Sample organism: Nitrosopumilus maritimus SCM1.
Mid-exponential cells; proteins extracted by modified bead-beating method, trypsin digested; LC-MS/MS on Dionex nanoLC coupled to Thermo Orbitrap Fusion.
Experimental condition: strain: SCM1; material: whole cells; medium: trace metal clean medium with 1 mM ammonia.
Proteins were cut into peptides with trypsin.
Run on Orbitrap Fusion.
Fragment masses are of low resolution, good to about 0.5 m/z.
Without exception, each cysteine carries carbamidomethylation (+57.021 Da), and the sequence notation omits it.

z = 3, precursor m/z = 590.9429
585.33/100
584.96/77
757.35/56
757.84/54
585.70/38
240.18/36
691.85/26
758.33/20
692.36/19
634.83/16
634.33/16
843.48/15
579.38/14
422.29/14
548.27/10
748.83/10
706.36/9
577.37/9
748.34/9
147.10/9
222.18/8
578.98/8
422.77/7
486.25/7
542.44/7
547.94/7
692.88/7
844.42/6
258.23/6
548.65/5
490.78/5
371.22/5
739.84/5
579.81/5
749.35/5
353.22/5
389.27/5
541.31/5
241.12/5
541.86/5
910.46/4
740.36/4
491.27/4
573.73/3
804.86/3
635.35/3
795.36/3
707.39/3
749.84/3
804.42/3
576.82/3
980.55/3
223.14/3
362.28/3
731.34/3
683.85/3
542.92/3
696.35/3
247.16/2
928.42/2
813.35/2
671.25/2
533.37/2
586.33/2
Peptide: EKMDVSTHHETNSQK - secure
Mods: none
Elemental formula: C71H115N23O28S
Precursor error: +3.7 ppm
Intensity explained: 44%
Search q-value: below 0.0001
Organism: Nitrosopumilus maritimus
Measured neutral mass: 1769.807 Da
Residues the ladder does not order: T11-N12, S13-Q14
Ions assigned:
* 147.10 = y1
* 240.18 = b2-H2O
* 362.28 = y3
* 371.22 = b3-H2O
* 389.27 = b3
* 422.29 = y7²⁺
* 486.25 = b4-H2O
* 490.78 = y8²⁺
* 541.31 = y9²⁺
* 548.27 = y14³⁺
* 577.37 = y5
* 584.96 = y10²⁺
* 634.33 = y11²⁺
* 691.85 = y12²⁺
* 706.36 = y6
* 707.39 = y6 iso1
* 757.35 = y13²⁺
* 843.48 = y7
* 844.42 = y7 iso1
* 910.46 = b8-H2O
* 928.42 = b8
* 980.55 = y8